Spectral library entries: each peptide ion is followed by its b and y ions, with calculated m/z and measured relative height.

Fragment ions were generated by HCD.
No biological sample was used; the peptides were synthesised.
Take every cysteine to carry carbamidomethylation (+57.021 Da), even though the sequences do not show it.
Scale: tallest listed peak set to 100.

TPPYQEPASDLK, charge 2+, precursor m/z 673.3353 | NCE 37
147.113 27 y1
199.108 34 b2
260.197 47 y2
296.160 9 b3
315.676 1 y6^2+
375.224 7 y3
459.224 2 b4
462.256 13 y4
533.293 4 y5
574.285 13 y10^2+
587.282 8 b5
622.812 48 y11^2+
630.346 100 y6
716.325 5 b6
759.388 19 y7
887.447 16 y8
1050.510 20 y9
1086.474 2 b10
1147.563 64 y10

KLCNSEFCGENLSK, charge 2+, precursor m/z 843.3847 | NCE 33
147.113 34 y1
234.145 100 y2
242.186 21 b2
347.229 29 y3
402.217 23 b3
440.205 2 b7^2+
461.272 43 y4
516.260 9 b4
520.220 2 b8^2+
548.731 2 b9^2+
590.314 8 y5
603.292 7 b5
613.252 7 b10^2+
647.336 41 y6
670.274 7 b11^2+
722.795 6 y12^2+
726.816 15 b12^2+
732.334 24 b6
770.332 4 b13^2+
779.337 3 y13^2+
807.367 44 y7
879.403 29 b7
954.435 46 y8
1039.434 22 b8
1083.478 22 y9
1096.455 13 b9
1170.510 35 y10
1225.498 34 b10
1284.552 33 y11
1339.541 37 b11
1444.583 45 y12
1452.625 15 b12
1539.657 7 b13
1557.667 24 y13

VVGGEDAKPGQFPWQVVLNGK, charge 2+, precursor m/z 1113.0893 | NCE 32
147.113 9 y1
199.144 21 b2
204.134 31 y2
256.166 5 b3
313.187 8 b4
318.177 64 y3
431.261 66 y4
442.230 11 b5
530.330 40 y5
557.257 18 b6
593.299 4 b12^2+
628.294 32 b7
629.398 17 y6
735.399 10 y13^2+
756.389 30 b8
798.894 16 b15^2+
834.965 13 y15^2+
848.428 10 b16^2+
853.441 7 b9
943.536 4 y8
985.510 4 y18^2+
1014.021 10 y19^2+
1038.521 10 b11
1040.589 60 y9
1063.555 5 y20^2+
1185.590 28 b12
1187.657 16 y10
1372.737 6 y12
1468.722 5 b14
1469.790 100 y13
1596.781 11 b15
1668.922 4 y15
1695.849 8 b16
1783.949 3 y16
1794.917 9 b17

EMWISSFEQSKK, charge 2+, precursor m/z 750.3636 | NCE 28
147.113 5 y1
261.090 17 b2
275.208 3 y2
362.240 5 y3
447.170 38 b3
470.740 3 y8^2+
490.298 6 y4
527.282 5 y9^2+
560.254 7 b4
619.341 5 y5
620.322 38 y10^2+
647.286 2 b5
685.842 9 y11^2+
734.318 1 b6
766.409 9 y6
853.441 24 y7
881.386 1 b7
940.473 100 y8
1010.429 1 b8
1053.557 39 y9
1225.519 1 b10
1239.637 18 y10
1353.614 1 b11

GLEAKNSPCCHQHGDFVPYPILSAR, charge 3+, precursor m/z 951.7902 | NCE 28
171.113 19 b2
175.119 12 y1
300.155 24 b3
371.193 9 b4
613.330 14 b6
656.409 21 y6
691.801 7 b12^2+
700.362 13 b7
760.330 7 b13^2+
788.841 6 b14^2+
846.354 12 b15^2+
916.525 100 y8
919.888 17 b16^2+
969.423 15 b17^2+
1015.594 12 y9
1077.504 18 y18^2+
1121.020 13 y19^2+
1162.662 15 y10
1178.042 14 y20^2+
1242.089 6 y21^2+
1334.710 19 y12
1471.769 11 y13

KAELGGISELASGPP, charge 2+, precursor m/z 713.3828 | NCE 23
116.071 31 y1
213.123 100 y2
270.145 29 y3
357.177 17 y4
428.214 6 y5
655.851 21 b14^2+
669.393 12 b7
885.468 6 b9
998.552 8 b10
1069.589 19 b11
1156.621 18 b12
1213.642 36 b13

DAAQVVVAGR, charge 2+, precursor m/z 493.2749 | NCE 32
175.119 5 y1
187.071 56 b2
232.140 8 y2
251.161 1 y5^2+
258.108 27 b3
300.695 1 y6^2+
303.178 19 y3
364.724 1 y7^2+
386.167 18 b4
402.246 38 y4
485.235 8 b5
501.314 100 y5
584.304 2 b6
600.383 91 y6
728.441 36 y7
799.478 15 y8

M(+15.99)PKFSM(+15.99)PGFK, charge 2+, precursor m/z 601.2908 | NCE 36
147.113 96 y1
245.095 7 b2
294.181 28 y2
351.203 9 y3
448.255 100 y4
479.247 11 y8^2+
527.773 22 y9^2+
607.291 8 b5
682.323 28 y6
754.326 9 b6
829.391 54 y7
957.486 9 y8